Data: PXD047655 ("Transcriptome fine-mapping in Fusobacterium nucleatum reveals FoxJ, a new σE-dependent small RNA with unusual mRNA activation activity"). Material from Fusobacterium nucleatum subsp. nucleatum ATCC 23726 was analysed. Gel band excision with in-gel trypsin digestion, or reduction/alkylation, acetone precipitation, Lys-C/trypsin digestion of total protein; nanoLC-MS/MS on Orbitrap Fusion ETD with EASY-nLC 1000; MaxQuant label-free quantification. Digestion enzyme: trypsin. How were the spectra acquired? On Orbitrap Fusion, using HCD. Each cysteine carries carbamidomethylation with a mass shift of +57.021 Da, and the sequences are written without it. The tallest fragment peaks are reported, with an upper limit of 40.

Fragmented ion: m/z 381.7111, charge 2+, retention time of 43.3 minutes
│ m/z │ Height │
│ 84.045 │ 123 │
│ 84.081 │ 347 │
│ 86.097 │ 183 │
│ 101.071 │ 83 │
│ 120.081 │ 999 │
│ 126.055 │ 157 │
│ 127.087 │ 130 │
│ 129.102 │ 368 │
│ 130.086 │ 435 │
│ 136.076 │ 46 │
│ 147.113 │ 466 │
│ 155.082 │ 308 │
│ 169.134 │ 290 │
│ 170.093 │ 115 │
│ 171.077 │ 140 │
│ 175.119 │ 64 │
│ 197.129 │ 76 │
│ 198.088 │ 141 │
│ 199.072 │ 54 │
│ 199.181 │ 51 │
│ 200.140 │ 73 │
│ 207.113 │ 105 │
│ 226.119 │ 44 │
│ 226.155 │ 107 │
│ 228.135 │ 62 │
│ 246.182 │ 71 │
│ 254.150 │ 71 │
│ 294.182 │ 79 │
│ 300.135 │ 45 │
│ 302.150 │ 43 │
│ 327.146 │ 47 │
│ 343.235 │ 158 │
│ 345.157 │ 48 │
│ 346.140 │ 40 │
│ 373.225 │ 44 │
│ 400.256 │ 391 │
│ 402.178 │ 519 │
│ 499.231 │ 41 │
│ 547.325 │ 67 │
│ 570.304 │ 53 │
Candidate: QSFGPVK
Certainty: 99%
Other contenders: none close
Molecular formula: C35H55N9O10 | Precursor mass error: +0.6 ppm | Explained intensity: 79% | Backbone bonds with an ion: 5 of 6 | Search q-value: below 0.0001 | Organism: Fusobacterium nucleatum
Ion assignments: 84.045 (Q-NH3 immonium); 84.081 (K-NH3 immonium); 101.071 (a1); 120.081 (F immonium); 127.087 (internal GP-CO); 129.102 (y1-H2O); 130.086 (y1-NH3); 147.113 (y1); 155.082 (internal GP); 169.134 (internal PV-CO); 197.129 (internal PV); 198.088 (b2-H2O); 199.072 (b2-NH3); 246.182 (y2); 254.150 (internal GPV); 302.150 (internal FGP); 343.235 (y3); 345.157 (b3-H2O); 346.140 (b3-NH3); 400.256 (y4); 402.178 (b4-H2O); 499.231 (b5-H2O); 547.325 (y5)